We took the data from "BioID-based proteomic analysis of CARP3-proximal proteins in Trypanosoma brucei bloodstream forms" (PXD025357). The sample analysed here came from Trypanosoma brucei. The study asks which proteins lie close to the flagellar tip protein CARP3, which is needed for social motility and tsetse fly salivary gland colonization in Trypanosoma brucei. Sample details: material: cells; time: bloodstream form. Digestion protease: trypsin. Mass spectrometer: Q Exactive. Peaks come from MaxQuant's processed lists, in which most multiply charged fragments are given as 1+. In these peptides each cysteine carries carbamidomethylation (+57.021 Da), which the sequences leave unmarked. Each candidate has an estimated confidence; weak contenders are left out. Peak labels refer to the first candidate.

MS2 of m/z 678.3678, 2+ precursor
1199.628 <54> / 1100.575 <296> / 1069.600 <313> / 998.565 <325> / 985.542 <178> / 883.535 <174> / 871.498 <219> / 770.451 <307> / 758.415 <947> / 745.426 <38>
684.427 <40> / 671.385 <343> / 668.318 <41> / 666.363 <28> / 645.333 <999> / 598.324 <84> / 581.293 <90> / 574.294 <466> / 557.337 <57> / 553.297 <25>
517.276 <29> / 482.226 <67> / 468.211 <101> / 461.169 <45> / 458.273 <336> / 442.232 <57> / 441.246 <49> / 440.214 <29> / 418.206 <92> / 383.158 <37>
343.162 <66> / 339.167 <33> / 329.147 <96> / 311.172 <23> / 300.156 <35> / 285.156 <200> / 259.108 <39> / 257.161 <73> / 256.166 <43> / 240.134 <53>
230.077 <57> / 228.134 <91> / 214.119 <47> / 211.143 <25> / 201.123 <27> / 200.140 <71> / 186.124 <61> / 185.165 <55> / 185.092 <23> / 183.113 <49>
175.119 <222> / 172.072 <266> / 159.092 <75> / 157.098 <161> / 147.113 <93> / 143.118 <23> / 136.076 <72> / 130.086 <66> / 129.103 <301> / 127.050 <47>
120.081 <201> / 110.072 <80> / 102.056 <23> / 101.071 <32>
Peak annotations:
y1	175.119
y3	418.206
y4	517.276
y5	574.294
y6	645.333
y7	758.415
y8	871.498
y9	985.542
y10	1100.575
y11	1199.628
b2	157.098
b3	256.166
b6	598.324
b5-NH3	468.211
b6-NH3	581.293
a2	129.103
VN-CO internal	186.124
NL-CO internal	200.140
VN internal	214.119
NL internal	228.134
DN internal	230.077
VDN internal	329.147
DNL internal	343.162
VDNL internal	442.232
imm(E)	102.056
Peptide matches:
#1 GVVDNLIAGVNER - 99%
Molecular formula: C57H98N18O20
Theoretical neutral mass: 1354.7205 Da
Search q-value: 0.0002
Source protein: Heat shock protein 100 (HSP100, P31543)
Residues: 772-784
Organism: Trypanosoma brucei
Observed mass: 1354.721 Da
Order not fixed by the main ion series: G1-V2, N11-E12